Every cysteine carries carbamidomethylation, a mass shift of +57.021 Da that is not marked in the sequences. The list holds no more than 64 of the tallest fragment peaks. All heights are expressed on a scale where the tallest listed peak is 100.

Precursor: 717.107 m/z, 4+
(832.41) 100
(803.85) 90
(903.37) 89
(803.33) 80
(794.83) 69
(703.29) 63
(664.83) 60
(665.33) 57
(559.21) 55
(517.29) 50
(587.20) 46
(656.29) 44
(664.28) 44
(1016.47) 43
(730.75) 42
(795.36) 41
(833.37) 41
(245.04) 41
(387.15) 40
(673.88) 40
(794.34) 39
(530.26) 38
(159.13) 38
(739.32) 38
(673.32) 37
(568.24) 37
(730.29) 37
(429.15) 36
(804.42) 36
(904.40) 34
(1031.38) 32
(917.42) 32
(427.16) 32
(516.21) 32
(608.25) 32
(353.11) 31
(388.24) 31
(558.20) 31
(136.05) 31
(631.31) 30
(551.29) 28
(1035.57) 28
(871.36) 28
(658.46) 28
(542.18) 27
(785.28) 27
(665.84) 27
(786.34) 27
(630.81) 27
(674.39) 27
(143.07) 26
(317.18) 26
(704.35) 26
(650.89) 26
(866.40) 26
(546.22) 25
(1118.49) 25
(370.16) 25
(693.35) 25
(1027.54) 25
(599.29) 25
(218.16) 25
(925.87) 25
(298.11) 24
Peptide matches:
* QLQVSHAFHSPLMEPM(ox)LAEWEAVAK (prob. 95%)
Modifications: oxidation on M16 | Calculated monoisotopic mass: 2864.3990 Da | Cleavages seen: 14 of 24 | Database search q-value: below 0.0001 | Residues the ladder does not order: Q1-Q3, V4-H6, A7-S10, P11-L12, P15-M16, A24-K25
Peak assignments: 159.13 imm. W; 218.16 y2; 317.18 y3; 370.16 b3; 388.24 y4; 517.29 y5; 568.24 b10++ or b15+++; 630.81 y11++; 673.32 b12++; 693.35 b6; 703.29 y6; 704.35 y6 iso1; 739.32 b13++; 803.85 b14++; 832.41 y7; 833.37 y7 iso1; 866.40 y15++; 903.37 y8; 904.40 y8 iso1; 925.87 b16++; 1016.47 y9; 1118.49 b10-NH3

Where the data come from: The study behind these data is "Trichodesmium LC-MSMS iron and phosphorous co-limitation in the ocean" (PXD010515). This sample is of Trichodesmium erythraeum IMS101 origin. Conditions of this sample: strain: IMS101. The enzyme used for digestion was trypsin. For these measurements the instrument was Orbitrap Fusion. MS2 resolution: low (0.5 m/z tolerance).